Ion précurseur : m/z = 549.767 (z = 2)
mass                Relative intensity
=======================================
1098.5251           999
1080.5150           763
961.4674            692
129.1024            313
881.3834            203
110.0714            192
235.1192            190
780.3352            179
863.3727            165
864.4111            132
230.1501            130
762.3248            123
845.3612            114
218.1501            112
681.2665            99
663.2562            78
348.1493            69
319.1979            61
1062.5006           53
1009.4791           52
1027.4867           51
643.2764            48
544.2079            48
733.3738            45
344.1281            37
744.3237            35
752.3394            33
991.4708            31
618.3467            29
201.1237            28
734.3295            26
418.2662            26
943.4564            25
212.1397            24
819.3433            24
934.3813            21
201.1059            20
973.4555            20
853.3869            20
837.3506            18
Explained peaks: 218.1501: y2 +KA, 319.1979: y3 +T, 418.2662: y4 +V, 618.3467: y6 +AE, 733.3738: y7 +D, 864.4111: y8 +M, 961.4674: y9 +P, 235.1192: b2 +HP, 681.2665: b6, 780.3352: b7 +V, 881.3834: b8 +T, 1009.4791: b9 +K, 201.1237: y2-NH3, 943.4564: y9-H2O, 348.1493: b3-H2O, 663.2562: b6-H2O, 762.3248: b7-H2O, 863.3727: b8-H2O, 991.4708: b9-H2O, 752.3394: a7, 853.3869: a8, 1098.5251: precursor, 212.1397: int(TK-H2O), 230.1501: int(TK), 344.1281: int(PMD), 544.2079: int(PMDAE), 643.2764: int(PMDAEV), 110.0714: Imm-H
Best match: HPMDAEVTKA
Assignment confidence: 0.99
PTMs: none
Elemental formula: C46H75N13O16S
Theoretical neutral mass: 1097.5175 Da
Share of listed intensity explained: 73%
Cleavages seen: 8 of 9
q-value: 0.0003
Organism: Homo sapiens
Neutral mass: 1097.519 Da
Residues whose order the peaks leave open: A5-E6

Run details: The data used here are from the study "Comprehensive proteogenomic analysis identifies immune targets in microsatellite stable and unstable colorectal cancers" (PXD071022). The sample analysed here came from Homo sapiens. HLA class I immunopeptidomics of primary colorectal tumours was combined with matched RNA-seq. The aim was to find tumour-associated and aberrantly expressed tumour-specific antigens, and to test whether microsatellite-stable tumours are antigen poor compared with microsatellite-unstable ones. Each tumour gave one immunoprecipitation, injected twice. Recorded for this sample: material: primary tumor tissue (colon); clinical group: colorectal adenocarcinoma; extract: HLA class I peptides (W6/32 immunoprecipitation). No enzymatic digestion preceded the measurement of these peptides. The spectra were recorded on Orbitrap Ascend.